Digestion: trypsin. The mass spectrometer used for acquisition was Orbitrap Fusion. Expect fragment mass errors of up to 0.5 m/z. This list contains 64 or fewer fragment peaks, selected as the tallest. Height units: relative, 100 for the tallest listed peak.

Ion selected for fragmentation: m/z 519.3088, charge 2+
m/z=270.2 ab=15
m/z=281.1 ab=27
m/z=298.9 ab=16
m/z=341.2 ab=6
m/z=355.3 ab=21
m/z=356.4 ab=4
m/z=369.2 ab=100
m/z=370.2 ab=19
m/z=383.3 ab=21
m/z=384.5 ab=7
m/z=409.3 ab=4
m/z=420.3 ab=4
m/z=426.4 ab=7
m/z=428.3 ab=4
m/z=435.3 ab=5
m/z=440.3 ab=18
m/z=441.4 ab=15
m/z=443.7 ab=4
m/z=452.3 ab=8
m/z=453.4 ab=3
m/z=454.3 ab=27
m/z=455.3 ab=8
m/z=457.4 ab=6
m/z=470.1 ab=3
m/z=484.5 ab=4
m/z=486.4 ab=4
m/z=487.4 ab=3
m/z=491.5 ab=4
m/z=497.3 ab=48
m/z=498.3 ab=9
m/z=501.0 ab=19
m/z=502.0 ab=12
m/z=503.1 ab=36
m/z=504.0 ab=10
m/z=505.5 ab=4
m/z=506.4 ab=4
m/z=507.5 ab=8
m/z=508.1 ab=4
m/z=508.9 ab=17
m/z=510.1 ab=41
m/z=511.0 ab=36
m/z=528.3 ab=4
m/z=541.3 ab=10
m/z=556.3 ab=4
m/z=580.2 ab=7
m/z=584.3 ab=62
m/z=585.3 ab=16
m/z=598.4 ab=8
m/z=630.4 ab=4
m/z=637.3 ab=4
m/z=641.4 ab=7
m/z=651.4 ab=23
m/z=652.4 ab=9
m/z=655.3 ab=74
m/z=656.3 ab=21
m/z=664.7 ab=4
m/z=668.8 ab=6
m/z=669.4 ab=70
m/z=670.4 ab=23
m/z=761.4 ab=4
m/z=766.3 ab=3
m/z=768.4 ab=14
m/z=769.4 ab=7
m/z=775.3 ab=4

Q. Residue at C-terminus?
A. R (arginine).

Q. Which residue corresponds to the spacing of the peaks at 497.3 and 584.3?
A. The distance between the peaks is 87.0, which fits the residue mass of serine (S), 87.0.

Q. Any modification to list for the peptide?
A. Modifications to report: none.

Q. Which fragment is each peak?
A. b3 270.2, a4 355.3, y3 369.2, y3 13C 370.2, b4 383.3, y4 440.3, b5 454.3, b5 13C 455.3, y5 497.3, y5 13C 498.3, parent-18^2+ 510.1, b6 541.3, y6 584.3, y6 13C 585.3, b7 598.4, y7-18 637.3, a8 641.4, b8-18 651.4, b8-18 13C 652.4, y7 655.3, y7 13C 656.3, b8 669.4, b8 13C 670.4, y8 768.4, y8 13C 769.4

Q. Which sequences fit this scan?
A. VGLIASGAPPR
Est. probability: 99%
Could also be: none

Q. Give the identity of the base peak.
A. The ion y3 gives the peak at m/z 369.2; it corresponds to the last 3 residues (PPR), charge 1+.

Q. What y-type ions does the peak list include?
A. y3, y4, y5, y6, y7 and y8.